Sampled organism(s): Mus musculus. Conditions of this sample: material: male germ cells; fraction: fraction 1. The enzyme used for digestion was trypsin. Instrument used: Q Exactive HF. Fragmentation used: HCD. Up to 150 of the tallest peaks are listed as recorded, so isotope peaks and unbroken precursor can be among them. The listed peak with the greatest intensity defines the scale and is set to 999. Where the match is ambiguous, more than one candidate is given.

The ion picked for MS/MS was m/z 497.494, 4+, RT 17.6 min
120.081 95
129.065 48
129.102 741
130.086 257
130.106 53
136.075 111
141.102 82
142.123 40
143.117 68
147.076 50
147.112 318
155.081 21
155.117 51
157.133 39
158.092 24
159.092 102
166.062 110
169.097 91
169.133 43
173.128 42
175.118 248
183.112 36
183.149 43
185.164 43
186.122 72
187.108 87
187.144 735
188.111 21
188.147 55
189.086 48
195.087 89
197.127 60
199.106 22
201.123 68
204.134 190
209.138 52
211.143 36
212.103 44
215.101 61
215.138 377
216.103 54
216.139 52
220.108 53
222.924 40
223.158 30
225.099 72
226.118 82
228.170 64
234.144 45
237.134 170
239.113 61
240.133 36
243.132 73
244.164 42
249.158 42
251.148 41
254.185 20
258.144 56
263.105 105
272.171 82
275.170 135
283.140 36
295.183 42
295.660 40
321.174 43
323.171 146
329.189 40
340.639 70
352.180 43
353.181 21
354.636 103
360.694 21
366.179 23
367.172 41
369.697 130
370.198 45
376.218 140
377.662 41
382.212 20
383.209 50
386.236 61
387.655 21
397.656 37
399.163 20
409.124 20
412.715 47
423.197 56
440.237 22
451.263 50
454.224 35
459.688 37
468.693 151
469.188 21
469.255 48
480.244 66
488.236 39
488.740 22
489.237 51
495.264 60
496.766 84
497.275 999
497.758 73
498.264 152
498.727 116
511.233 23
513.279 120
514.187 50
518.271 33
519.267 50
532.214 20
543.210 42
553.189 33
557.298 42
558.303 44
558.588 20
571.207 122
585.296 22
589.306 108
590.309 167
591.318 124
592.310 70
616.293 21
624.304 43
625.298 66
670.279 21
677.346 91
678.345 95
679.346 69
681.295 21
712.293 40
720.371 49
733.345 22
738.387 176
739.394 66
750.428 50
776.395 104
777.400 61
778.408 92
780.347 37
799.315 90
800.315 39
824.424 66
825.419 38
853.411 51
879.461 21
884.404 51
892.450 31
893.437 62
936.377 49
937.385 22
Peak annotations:
ion	m/z
y1 +K	147.112
y2 +G	204.134
y3 +A	275.170
y4 +T	376.218
y5 +H	513.279
y6++ +Q	321.174
y7 +P	738.387
y7++	369.697
y8 +D	853.411
y16+++	558.588
b2 +TL	215.138
b4 +VH	451.263
b9	884.404
b10++ +H	511.233
b12++ +ID	625.298
y1-H2O	129.102
y1-NH3	130.086
y2-H2O	186.122
y2-NH3	187.108
y3-NH3	258.144
y5-H2O	495.264
y6-NH3	624.304
y7-H2O	720.371
y7-H2O++	360.694
b2-H2O	197.127
b12-H2O++	616.293
a2	187.144
int. HID	366.179
int. QHT	367.172
int. HSSS	399.163
int. DGHI	423.197
y1-H2O iso1	130.106
y2-NH3 iso1	188.111
a2 iso1	188.147
y7++ iso1	370.198
y7 iso1	739.394
Rank 1: TLVHSSSDGHIDPQHTAGK
Assignment confidence: firm, 99%
Modifications: none
Chemical formula: C83H131N27O30
Monoisotopic mass: 1985.9555 Da
Intensity explained: 37%
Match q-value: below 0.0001
Source protein: TGF-beta-activated kinase 1 and MAP3K7-binding protein 3 (Tab3, Q571K4)
Species: Mus musculus
Order not shown by the fragments: T1-L2, S5-G9